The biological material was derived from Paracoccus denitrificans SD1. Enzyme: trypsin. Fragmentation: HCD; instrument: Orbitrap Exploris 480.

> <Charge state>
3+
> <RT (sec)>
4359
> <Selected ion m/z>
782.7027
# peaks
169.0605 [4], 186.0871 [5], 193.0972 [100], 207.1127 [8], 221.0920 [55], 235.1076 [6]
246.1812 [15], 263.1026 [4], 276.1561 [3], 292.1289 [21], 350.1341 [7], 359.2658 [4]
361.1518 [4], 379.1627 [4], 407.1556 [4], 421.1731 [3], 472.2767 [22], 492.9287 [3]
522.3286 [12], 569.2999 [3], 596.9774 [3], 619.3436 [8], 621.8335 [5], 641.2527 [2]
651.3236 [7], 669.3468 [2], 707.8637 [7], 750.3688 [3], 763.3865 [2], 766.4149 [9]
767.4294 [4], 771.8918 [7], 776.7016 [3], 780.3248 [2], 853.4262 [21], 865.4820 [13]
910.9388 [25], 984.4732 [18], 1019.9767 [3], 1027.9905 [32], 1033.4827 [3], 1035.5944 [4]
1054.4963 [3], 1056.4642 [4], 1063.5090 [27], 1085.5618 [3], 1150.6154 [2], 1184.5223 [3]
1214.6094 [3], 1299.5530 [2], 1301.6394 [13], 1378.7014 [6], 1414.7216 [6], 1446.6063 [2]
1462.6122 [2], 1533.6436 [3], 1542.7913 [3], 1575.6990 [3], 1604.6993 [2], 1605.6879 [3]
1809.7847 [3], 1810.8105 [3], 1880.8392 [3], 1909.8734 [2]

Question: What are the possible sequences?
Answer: GYASFDYQISEYREDYLVK (confident, 99%)

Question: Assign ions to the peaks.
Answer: a2+ at 193.0972 | int. YA-CO at 207.1127 | b2+ at 221.0920 | int. YA at 235.1076 | y2+ at 246.1812 | int. FD at 263.1026 | b3+ at 292.1289 | int. SFD at 350.1341 | y3+ at 359.2658 | b4-H2O+ at 361.1518 | b4+ at 379.1627 | int. DYQ at 407.1556 | int. ASFD at 421.1731 | y4+ at 522.3286 | y5-H2O+ at 619.3436 | b6+ at 641.2527 | y10++ at 651.3236 | y11++ at 707.8637 | y12-NH3++ at 763.3865 | y12++ at 771.8918 | prec-H2O+++ at 776.7016 | y13++ at 853.4262 | y14++ at 910.9388 | y15++ at 984.4732 | y16++ at 1027.9905 | y17-H2O++ at 1054.4963 | y17++ at 1063.5090 | y8+ at 1085.5618 | y9+ at 1214.6094 | y10+ at 1301.6394 | y11+ at 1414.7216 | y12+ at 1542.7913

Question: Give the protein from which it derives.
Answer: Elongation factor 4 (lepA, A1BAD7), residues 482 to 500.